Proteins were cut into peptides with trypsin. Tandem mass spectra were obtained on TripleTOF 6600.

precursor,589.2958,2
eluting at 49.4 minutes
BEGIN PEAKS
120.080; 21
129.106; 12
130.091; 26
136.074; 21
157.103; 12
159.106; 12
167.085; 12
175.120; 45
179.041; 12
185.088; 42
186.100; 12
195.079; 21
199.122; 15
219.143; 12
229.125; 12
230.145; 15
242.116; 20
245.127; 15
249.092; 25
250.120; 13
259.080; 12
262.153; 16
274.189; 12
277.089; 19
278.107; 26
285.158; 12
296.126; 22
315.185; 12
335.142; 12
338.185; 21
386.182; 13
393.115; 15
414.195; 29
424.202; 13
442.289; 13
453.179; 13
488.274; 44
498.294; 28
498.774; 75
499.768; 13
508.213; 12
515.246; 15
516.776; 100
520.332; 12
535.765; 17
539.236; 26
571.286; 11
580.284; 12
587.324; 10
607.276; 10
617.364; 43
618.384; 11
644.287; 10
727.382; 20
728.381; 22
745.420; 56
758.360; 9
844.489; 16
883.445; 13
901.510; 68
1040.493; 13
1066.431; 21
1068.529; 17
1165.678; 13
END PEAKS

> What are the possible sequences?
#1 M(ox)EGVQEILSR - confident, 99%

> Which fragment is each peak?
901.510	y8
745.420	y6
175.120	y1
617.364	y5
249.092	a2
728.381	y6-NH3
277.089	b2
844.489	y7
262.153	y2
245.127	y2-NH3
259.080	b2-H2O
285.158	internal GVQ
580.284	precursor-H2O++

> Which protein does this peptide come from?
CRP-like cAMP-activated global transcriptional regulator (glxR, Q79VI7), residues 1 to 10.

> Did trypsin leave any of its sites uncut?
No missed sites.

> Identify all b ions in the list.
b2.